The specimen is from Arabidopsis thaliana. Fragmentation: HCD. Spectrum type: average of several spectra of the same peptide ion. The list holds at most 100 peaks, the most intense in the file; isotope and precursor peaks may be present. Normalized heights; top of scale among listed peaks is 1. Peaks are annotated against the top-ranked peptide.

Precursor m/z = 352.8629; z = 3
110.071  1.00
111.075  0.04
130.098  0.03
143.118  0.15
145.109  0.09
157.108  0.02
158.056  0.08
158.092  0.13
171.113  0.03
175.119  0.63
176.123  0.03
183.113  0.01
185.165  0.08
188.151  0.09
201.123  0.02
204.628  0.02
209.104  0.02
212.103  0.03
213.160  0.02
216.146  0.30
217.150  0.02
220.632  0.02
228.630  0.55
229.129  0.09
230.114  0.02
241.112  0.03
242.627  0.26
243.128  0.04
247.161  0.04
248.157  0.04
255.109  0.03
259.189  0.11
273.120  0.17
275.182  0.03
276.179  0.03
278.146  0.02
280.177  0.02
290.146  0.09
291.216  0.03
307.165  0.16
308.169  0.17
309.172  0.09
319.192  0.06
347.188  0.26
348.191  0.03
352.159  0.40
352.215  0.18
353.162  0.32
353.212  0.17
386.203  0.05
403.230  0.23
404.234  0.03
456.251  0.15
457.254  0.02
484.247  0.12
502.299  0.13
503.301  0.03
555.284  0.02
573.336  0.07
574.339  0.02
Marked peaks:
- 175.119: y1
- 290.146: y2
- 403.230: y3
- 502.299: y4
- 573.336: y5
- 216.146: b1
- 347.188: b2
- 484.247: b3
- 242.627: b3 2+
- 555.284: b4
- 278.146: b4 2+
- 157.108: y1-H2O
- 158.092: y1-NH3
- 273.120: y2-NH3
- 386.203: y3-NH3
- 188.151: a1
- 319.192: a2
- 456.251: a3
- 143.118: internal AV-CO
- 171.113: internal AV
- 185.165: internal VI-CO
- 209.104: internal HA
- 213.160: internal VI
- 308.169: internal HAV
- 110.071: imm H
- 145.109: whole tag
- 111.075: imm H M+1
- 176.123: y1 M+1
- 217.150: b1 M+1
- 243.128: b3 2+ M+1
- 348.191: b2 M+1
- 404.234: y3 M+1
- 457.254: a3 M+1
- 503.301: y4 M+1
- 574.339: y5 M+1
Sequence: (itraq4)-AMHAVIDR
Match confidence: 99%
Chemical formula: C42[13C]3H77N14[15N]O12S | Share of listed intensity explained: 65% | Protein match: Ribulose bisphosphate carboxylase large chain (rbcL, O03042) | Location: 296-303 | Order not fixed by the main ion series: none